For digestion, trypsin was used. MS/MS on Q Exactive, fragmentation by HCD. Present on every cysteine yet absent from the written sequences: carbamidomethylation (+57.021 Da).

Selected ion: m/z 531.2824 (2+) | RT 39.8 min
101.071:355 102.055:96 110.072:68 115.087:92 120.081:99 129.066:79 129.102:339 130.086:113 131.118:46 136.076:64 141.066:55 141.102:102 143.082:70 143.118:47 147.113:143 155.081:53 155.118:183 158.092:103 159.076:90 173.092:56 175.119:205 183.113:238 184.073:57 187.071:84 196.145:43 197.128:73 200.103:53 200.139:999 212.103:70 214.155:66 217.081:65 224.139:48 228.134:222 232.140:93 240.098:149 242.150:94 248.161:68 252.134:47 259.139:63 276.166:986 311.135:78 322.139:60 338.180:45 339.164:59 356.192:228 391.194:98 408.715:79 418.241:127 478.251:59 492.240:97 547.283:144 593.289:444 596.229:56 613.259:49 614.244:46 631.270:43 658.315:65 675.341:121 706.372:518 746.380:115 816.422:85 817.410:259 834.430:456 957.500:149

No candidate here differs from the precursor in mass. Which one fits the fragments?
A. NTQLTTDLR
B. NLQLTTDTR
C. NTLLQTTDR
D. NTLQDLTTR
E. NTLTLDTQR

B, i.e. NLQLTTDTR. Compare the matched b and y ions: 1 for A, 9 for B, 3 for C, 2 for D and 1 for E.

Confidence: 99%
What each peak is:
m/z 175.119: y1 +R
m/z 276.166: y2 +T
m/z 391.194: y3 +D
m/z 492.240: y4 +T
m/z 593.289: y5 +T
m/z 706.372: y6 +L
m/z 834.430: y7 +Q
m/z 228.134: b2 +NL
m/z 356.192: b3 +Q
m/z 158.092: y1-17
m/z 259.139: y2-17
m/z 816.422: y7-18
m/z 817.410: y7-17
m/z 408.715: y7-18^2
m/z 338.180: b3-18
m/z 339.164: b3-17
m/z 200.139: a2
m/z 214.155: int LQ-28
m/z 217.081: int TD
m/z 242.150: int LQ
m/z 101.071: immonium Q